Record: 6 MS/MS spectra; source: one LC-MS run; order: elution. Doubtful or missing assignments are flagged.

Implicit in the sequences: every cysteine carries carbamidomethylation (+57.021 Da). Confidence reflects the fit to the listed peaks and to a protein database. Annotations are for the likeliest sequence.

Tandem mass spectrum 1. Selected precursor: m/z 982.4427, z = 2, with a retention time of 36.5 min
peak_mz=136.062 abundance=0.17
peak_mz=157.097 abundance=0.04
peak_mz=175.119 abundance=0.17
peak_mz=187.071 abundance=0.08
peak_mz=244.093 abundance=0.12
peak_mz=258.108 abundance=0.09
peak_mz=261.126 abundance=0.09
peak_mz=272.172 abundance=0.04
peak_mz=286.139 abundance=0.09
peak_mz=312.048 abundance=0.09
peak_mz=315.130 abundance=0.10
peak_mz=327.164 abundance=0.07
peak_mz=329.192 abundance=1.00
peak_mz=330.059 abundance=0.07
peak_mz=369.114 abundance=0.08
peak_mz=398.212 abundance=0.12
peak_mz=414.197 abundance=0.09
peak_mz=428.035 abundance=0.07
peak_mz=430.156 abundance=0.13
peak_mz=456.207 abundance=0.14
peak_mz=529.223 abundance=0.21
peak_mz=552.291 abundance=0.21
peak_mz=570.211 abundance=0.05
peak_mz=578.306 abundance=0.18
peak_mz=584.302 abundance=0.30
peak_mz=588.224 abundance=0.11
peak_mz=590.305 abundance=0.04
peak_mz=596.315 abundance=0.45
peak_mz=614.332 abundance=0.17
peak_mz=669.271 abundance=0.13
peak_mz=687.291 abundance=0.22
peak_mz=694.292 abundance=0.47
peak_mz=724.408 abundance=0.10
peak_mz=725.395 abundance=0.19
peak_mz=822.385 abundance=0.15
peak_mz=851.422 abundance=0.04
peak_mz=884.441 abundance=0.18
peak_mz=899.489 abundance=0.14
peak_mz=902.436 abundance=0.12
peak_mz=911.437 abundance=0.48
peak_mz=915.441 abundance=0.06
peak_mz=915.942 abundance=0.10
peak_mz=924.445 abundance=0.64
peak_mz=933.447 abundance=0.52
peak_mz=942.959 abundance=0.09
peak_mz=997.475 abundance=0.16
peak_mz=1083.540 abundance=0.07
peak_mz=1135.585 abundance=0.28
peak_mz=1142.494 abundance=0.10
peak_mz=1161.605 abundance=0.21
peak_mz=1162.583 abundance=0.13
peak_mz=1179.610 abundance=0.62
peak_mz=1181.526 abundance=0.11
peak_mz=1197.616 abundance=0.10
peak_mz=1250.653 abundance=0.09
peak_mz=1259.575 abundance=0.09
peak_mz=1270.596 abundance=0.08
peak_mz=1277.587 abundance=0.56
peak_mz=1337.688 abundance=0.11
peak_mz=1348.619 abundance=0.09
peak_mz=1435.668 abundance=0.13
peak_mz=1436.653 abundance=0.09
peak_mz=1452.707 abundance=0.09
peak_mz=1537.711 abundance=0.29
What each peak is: y1 +R = 175.12, y3 +PG = 329.19, y6 +PTS[+79.9663] = 694.29, y7 +K = 822.39, y11 = 1277.59, y12 +A = 1348.62, y13 +S = 1435.67, b2 +VG = 157.10, b3 +E = 286.14, b4 +Q = 414.20, b5 +D = 529.22, b7 +SA = 687.29, b11 = 1142.49, b12 +K = 1270.60, y4-H3PO4 = 398.21, y6-H3PO4 = 596.32, y7-H3PO4 = 724.41, y11-H3PO4 = 1179.61, y11-H2O = 1259.58, y11-H3PO4++ = 590.31, y12-H3PO4 = 1250.65, y13-H3PO4 = 1337.69, y14-H3PO4 = 1452.71, b15-H3PO4 = 1537.71, prec-H3PO4++ = 933.45, int(GE) = 187.07, int(QD) = 244.09, int(EQ) = 258.11, int(GEQ) = 315.13, int(PTQ) = 327.16, int(GEQD) = 430.16, int(PTQE) = 456.21, int(PTQEK) = 584.30
Shortlist: {"VGEQDSAPTQEKPTS[+79.9663]PGR": 0.99}
PTMs: phosphorylation on S15; Residues whose order the peaks leave open: V1-G2, P8-E11, P13-S15, P16-G17

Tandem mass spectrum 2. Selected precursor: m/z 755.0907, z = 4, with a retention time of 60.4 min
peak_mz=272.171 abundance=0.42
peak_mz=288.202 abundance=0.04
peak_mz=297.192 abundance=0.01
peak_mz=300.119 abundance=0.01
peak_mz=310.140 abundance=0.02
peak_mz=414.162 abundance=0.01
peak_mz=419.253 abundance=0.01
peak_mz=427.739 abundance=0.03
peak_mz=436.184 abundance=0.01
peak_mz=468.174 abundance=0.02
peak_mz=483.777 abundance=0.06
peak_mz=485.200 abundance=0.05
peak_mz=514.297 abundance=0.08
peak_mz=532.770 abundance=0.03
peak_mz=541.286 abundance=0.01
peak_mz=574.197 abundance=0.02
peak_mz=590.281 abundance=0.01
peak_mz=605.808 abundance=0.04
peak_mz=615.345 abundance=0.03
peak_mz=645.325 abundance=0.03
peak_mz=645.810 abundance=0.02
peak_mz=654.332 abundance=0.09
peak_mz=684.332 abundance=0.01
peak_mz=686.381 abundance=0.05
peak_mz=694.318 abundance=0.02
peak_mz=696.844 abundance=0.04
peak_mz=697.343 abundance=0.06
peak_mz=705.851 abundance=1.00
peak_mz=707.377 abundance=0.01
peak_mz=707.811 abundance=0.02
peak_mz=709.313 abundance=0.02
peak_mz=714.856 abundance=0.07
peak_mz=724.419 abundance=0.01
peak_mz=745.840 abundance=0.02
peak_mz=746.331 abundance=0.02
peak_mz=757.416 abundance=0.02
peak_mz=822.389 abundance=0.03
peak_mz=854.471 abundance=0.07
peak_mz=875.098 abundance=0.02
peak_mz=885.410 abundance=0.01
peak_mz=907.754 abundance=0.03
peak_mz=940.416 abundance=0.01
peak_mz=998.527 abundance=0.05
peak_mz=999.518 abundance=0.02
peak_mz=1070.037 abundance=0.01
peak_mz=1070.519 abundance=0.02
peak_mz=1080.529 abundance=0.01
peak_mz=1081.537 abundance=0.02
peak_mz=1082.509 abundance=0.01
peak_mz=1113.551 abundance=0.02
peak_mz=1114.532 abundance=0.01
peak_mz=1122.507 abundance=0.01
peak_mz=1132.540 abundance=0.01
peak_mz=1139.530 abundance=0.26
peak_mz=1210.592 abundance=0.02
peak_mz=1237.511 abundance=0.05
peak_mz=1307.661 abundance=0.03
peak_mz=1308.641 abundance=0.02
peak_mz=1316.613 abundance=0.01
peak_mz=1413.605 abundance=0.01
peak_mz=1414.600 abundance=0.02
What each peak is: y2 +IR = 288.20, y4 +PE = 514.30, y5 +T = 615.35, y6 +A = 686.38, y7 +A = 757.42, y8 +P = 854.47, y8++ = 427.74, y10 +GS = 998.53, y11 +D = 1113.55, y12++ +P = 605.81, y13 +P = 1307.66, y13++ = 654.33, y21+++ = 746.33, y13-H2O++ = 645.33, b28-NH3++ = 1413.61, int(PAK) = 297.19, int(PSD) = 300.12, int(PPD) = 310.14, int(PSDN) = 414.16, int(PSDNA) = 485.20
Shortlist: {"AQPSDNAPAKGNKS[+79.9663]PS[+79.9663]PPDGSPAATPEIR": 0.40, "AQPS[+79.9663]DNAPAKGNKS[+79.9663]PSPPDGSPAATPEIR": 0.30, "AQPS[+79.9663]DNAPAKGNKSPS[+79.9663]PPDGSPAATPEIR": 0.20}

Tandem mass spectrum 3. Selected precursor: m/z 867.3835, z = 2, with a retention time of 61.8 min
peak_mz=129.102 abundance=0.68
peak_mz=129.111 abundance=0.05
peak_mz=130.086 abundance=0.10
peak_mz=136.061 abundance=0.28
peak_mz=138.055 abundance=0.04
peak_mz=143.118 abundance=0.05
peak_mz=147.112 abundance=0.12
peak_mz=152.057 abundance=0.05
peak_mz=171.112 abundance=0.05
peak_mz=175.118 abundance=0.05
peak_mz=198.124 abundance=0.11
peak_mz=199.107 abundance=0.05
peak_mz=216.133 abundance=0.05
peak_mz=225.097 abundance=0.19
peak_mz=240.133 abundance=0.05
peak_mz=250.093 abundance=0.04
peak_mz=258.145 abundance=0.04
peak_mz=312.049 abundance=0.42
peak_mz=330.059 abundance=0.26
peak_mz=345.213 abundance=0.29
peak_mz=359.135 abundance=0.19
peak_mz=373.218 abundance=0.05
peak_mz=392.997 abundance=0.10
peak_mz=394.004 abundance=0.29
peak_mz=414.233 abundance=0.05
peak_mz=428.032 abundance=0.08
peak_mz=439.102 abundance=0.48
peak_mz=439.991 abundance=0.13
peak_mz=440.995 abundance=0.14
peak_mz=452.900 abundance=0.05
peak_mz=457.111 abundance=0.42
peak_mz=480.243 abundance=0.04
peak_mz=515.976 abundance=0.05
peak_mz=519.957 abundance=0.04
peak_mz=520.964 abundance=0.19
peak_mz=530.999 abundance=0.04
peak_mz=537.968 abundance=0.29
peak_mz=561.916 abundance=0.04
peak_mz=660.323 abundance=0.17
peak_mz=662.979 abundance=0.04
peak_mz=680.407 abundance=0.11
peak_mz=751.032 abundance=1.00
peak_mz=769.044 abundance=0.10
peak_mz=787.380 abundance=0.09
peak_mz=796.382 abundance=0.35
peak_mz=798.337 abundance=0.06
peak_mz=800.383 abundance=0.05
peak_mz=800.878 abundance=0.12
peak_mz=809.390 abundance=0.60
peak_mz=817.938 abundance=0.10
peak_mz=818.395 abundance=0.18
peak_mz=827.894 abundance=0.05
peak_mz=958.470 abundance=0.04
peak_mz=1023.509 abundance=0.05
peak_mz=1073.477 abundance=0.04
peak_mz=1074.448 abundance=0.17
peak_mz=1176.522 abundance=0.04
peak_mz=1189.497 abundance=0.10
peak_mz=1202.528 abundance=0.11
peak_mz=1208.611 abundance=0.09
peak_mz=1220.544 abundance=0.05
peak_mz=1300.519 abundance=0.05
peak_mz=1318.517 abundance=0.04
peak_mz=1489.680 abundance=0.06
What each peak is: y1 +K = 147.11, y3 +PT = 345.21, y7 = 798.34, y9 +FE = 1074.45, y11 +ED = 1318.52, b2 +KS = 216.13, b6 = 660.32, y1-H2O = 129.10, y1-NH3 = 130.09, y4-H3PO4 = 414.23, y11-H3PO4 = 1220.54, b2-H2O = 198.12, b2-NH3 = 199.11, b14-H3PO4 = 1489.68, prec-H3PO4++ = 818.40
Shortlist: {"KSTVEDFEANTS[+79.9663]PTK": 0.85, "KSTVEDFEANT[+79.9663]SPTK": 0.15}
PTMs: phosphorylation on S12; Residues whose order the peaks leave open: K1-S2, T3-V4, E5-D6, F7-E8, A9-S12, P13-T14

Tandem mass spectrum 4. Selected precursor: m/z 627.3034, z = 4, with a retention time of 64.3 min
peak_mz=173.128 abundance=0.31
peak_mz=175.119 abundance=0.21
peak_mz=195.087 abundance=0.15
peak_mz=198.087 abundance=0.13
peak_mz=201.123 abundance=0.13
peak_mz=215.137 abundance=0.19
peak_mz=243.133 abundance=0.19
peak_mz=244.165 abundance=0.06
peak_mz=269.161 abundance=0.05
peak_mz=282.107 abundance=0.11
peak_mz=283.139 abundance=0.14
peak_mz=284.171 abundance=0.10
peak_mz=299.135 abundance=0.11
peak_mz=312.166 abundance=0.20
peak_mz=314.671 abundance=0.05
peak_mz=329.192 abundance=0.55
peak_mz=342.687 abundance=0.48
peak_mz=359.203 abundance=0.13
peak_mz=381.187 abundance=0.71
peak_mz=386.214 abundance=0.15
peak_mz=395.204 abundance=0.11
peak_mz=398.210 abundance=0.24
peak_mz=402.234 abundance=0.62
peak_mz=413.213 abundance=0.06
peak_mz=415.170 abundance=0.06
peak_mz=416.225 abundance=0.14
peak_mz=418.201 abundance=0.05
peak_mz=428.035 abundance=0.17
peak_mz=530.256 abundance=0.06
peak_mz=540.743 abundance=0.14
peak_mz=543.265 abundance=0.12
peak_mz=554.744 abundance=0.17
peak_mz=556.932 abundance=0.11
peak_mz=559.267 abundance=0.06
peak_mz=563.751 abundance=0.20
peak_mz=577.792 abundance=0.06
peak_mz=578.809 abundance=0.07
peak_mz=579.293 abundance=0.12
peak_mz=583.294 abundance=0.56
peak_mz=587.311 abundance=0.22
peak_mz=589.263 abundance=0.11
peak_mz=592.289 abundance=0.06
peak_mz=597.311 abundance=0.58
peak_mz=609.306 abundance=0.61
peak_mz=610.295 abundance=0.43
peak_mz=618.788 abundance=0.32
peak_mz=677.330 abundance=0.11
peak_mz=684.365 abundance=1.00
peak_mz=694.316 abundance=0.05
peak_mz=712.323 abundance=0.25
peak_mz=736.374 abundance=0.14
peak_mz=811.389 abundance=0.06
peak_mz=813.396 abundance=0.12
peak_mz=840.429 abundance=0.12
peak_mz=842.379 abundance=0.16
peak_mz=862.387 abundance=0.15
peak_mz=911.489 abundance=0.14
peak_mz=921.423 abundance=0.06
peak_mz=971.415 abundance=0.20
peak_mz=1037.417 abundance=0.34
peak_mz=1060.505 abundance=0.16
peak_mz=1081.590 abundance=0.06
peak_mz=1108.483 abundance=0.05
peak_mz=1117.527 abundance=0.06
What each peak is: y4 = 402.23, y6 +GQ = 587.31, y7 +P = 684.37, y7++ = 342.69, y10 +AGV = 911.49, y12 +GL = 1081.59, y23++ = 1117.53, b19++ = 862.39, b3-H2O = 198.09, b19-H3PO4++ = 813.40, int(PGQ) = 283.14
Shortlist: {"GSAGQAGRPGS[+79.9663]PGHQGLAGVPGQPGTK": 0.85, "GS[+79.9663]AGQAGRPGSPGHQGLAGVPGQPGTK": 0.05}
PTMs: phosphorylation on S11; Residues whose order the peaks leave open: G1-G4, Q5-Q15, G16-L17, A18-G19, G22-Q23, P24-K27
Likely co-fragmented peptide: HGGYKPSDEHK (2+, m/z 627.80): b2 = 195.09, y2 = 284.17, y3 = 413.21, b4 = 415.17, b5 = 543.27, y6 = 712.32, b8 = 842.38, b9 = 971.42, y9 = 1060.51

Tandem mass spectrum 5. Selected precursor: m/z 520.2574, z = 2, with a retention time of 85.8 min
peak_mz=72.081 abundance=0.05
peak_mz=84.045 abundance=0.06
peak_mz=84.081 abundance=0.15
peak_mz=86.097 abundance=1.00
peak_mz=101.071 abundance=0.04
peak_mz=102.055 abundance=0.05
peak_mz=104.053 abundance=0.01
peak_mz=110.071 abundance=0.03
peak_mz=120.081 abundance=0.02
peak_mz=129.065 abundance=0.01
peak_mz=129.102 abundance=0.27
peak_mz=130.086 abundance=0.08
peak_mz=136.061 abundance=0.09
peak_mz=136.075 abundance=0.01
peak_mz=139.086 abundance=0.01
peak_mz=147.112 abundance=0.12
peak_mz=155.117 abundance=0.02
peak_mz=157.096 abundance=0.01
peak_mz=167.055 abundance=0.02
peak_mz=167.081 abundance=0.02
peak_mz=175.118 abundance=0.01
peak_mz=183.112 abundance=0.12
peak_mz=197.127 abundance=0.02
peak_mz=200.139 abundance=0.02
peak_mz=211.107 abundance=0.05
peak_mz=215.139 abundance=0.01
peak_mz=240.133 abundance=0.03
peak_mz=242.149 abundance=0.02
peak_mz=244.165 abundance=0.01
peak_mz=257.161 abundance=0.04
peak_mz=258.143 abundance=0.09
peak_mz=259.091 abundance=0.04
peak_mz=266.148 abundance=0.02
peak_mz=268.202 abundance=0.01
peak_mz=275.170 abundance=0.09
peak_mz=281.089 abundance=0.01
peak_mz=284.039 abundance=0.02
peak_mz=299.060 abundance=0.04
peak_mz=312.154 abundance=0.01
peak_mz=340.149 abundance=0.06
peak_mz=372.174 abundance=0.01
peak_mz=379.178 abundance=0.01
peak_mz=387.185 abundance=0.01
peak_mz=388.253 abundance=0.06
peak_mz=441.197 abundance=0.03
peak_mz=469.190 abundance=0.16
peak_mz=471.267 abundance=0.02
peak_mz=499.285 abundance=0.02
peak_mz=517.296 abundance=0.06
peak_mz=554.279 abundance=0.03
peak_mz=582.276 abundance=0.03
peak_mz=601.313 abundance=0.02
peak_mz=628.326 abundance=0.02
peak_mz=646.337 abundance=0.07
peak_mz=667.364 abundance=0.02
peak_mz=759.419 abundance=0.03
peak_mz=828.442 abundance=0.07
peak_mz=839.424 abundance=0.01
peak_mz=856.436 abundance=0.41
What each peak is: y1 +K = 147.11, y2 +Q = 275.17, y3 +L = 388.25, y4 +E = 517.30, y5 +E = 646.34, y6 +L = 759.42, b2 +IS[+79.9663] = 281.09, y1-H2O = 129.10, y1-NH3 = 130.09, y2-H2O = 257.16, y2-NH3 = 258.14, y4-H2O = 499.29, y5-H2O = 628.33, y7-H3PO4 = 828.44, b2-H3PO4 = 183.11, b5-H3PO4 = 554.28, b6-H3PO4 = 667.36, prec-H3PO4++ = 471.27, int(LQ) = 242.15, int(EE) = 259.09, int(LEE) = 372.17, imm. E-H2O = 84.05, imm. K-NH3 = 84.08, imm. L/I = 86.10, imm. Q = 101.07, imm. E = 102.06
Shortlist: {"IS[+79.9663]LEELQK": 0.65, "IS[+79.9663]LEEQLK": 0.05}

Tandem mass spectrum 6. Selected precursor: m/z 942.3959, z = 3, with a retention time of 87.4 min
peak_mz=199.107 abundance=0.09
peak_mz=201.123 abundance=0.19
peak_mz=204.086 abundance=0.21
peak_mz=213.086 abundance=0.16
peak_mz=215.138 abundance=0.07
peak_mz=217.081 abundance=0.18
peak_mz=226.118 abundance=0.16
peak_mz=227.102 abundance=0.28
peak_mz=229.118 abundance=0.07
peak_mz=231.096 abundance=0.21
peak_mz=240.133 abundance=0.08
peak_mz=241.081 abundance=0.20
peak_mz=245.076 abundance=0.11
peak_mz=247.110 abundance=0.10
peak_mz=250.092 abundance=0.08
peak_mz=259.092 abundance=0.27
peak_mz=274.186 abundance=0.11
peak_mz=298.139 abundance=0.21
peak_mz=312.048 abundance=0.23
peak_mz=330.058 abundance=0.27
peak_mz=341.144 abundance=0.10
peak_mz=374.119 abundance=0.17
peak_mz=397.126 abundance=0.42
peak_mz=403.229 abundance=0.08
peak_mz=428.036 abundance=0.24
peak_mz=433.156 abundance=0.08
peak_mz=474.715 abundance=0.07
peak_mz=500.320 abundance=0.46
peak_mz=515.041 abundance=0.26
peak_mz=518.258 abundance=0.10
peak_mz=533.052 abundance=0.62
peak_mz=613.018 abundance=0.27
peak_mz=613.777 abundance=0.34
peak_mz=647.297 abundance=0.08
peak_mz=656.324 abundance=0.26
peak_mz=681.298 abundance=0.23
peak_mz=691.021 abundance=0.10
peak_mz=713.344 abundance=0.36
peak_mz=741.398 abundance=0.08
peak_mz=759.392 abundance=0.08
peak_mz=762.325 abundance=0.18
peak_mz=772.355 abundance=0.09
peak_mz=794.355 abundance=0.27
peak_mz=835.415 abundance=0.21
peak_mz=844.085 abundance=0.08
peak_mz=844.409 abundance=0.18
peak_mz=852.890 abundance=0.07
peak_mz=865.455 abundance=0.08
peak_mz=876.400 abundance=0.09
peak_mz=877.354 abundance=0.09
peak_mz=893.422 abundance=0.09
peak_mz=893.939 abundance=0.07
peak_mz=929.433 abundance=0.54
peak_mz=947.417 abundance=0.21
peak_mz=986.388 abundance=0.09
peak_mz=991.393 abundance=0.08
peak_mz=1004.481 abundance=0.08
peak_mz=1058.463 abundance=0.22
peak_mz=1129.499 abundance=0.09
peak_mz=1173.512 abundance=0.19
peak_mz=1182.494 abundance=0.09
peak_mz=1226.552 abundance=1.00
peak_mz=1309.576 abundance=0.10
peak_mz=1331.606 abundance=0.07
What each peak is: y6 = 656.32, y7 +G = 713.34, y10 +ESE = 1058.46, y11 +A = 1129.50, y12 +P = 1226.55, y12++ = 613.78, b4 = 433.16, b13-H3PO4 = 1182.49, int(APA) = 240.13, int(PAE) = 298.14, int(EGPG) = 341.14
Shortlist: {"SSEEGPGDSAS[+79.9663]PVFTAPAESEGPGPEEK": 0.70, "SSEEGPGDS[+79.9663]ASPVFTAPAESEGPGPEEK": 0.10}

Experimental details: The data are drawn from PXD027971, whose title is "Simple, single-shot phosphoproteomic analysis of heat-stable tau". Species in the dataset: Macaca mulatta and Rattus norvegicus. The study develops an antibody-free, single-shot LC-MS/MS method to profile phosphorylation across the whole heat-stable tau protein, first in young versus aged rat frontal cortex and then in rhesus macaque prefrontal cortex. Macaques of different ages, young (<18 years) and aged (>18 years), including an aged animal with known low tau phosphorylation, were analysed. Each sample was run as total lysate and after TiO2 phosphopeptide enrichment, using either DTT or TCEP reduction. Conditions of this sample: material: dorsolateral prefrontal cortex; time: 28.6 years of age; age group: aged; extract: heat-stable fraction, TiO2 phosphopeptide enrichment. Protease used: trypsin. The peptides were measured on Q Exactive.